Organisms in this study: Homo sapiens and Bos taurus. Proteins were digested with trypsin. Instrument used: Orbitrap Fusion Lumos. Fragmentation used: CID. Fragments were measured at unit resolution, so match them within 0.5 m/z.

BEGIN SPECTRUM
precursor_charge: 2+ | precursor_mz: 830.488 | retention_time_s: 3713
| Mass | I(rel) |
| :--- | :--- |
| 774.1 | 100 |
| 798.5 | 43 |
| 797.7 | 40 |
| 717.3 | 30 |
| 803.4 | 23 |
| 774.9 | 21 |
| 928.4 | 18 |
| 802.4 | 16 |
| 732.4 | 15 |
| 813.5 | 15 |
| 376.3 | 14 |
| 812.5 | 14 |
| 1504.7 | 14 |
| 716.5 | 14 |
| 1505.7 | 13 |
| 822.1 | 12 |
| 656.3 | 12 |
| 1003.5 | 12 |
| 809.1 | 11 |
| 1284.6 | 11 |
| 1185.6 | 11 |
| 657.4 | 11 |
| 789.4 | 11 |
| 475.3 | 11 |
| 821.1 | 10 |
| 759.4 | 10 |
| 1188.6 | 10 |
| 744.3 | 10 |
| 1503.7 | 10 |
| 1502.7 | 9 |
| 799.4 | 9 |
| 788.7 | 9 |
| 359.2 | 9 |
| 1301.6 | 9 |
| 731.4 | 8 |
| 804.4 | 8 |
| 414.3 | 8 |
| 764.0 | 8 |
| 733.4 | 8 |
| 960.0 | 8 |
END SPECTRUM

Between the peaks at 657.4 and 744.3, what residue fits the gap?
It works out to 86.9, which fits serine (S) (residue mass 87.0).

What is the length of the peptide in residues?
Residue count: 11.

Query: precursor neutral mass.
With 1.00728 as the proton mass, (m/z − 1.00728) × 2 = 1658.961 Da.

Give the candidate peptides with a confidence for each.
(+229.16)-ELGQSLAQEVK(+229.16)
Chance of being right: 99%

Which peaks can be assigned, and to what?
376.3 (y1), 475.3 (y2), 732.4 (y4), 803.4 (y5), 1003.5 (y7), 1188.6 (y9), 1301.6 (y10), 359.2 (b1), 657.4 (b4), 744.3 (b5), 928.4 (b7), 1185.6 (b9), 1284.6 (b10), 733.4 (y4 isotope), 804.4 (y5 isotope)

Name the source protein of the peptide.
Alanine--tRNA ligase, mitochondrial (AARS2, Q5JTZ9, Homo sapiens), residues 791 to 801.

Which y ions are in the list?
y1, y2, y4, y5, y7, y9 and y10.